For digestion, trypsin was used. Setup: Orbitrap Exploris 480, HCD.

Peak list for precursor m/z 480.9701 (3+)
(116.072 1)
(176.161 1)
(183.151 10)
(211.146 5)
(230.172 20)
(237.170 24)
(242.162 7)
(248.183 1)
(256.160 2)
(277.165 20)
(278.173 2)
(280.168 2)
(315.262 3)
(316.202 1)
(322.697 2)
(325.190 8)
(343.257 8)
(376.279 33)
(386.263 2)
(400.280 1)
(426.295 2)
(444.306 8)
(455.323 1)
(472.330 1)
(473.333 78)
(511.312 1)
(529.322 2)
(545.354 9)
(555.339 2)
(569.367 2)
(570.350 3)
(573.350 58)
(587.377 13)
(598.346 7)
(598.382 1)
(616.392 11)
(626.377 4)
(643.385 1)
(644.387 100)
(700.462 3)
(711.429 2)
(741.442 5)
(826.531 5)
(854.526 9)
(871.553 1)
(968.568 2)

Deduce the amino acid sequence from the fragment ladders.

The neutral mass calculated from the precursor m/z 480.9701 and charge 3+ is 1439.888 Da.

y series from the C-terminal end, starting value H2O + H+ (19.018):
y1 376.279: +357.261 = K(+229.16)
y2 473.333: +97.054 = P
y3 587.377: +114.044 = N
y4 700.462: +113.085 = L/I
Subtracting the last y ion from MH+: 740.43 = a stretch of undetermined residues

Series: b; read from: N-terminus; start: a proton (1.007):
b1 343.257: +342.250 = L/I with the terminal +229.16
b2 444.306: +101.049 = T
b3 573.350: +129.044 = E
b4 644.387: +71.037 = A
b5 741.442: +97.055 = P
b6 854.526: +113.084 = L/I
b7 968.568: +114.042 = N
Step from the last b ion to MH+ less water: 454.32 = tentatively K(+229.16) + P, order unknown

For the matched peptide, (tmt)-LTEAPLNPK(tmt), the calculated mass is 1439.875 Da. The mass differences alone cannot distinguish L from I.

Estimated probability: 0.99
Peak assignments:
376.279: y(1)+
473.333: y(2)+
237.170: y(2)++
587.377: y(3)+
700.462: y(4)+
343.257: b(1)+
444.306: b(2)+
573.350: b(3)+
644.387: b(4)+
741.442: b(5)+
854.526: b(6)+
968.568: b(7)+
455.323: y(2)-H2O+
569.367: y(3)-H2O+
570.350: y(3)-NH3+
426.295: b(2)-H2O+
555.339: b(3)-H2O+
626.377: b(4)-H2O+
315.262: a(1)+
545.354: a(3)+
616.392: a(4)+
826.531: a(6)+
183.151: int(PL-CO)
211.146: int(PL)
325.190: int(PLN)
230.172: tag ion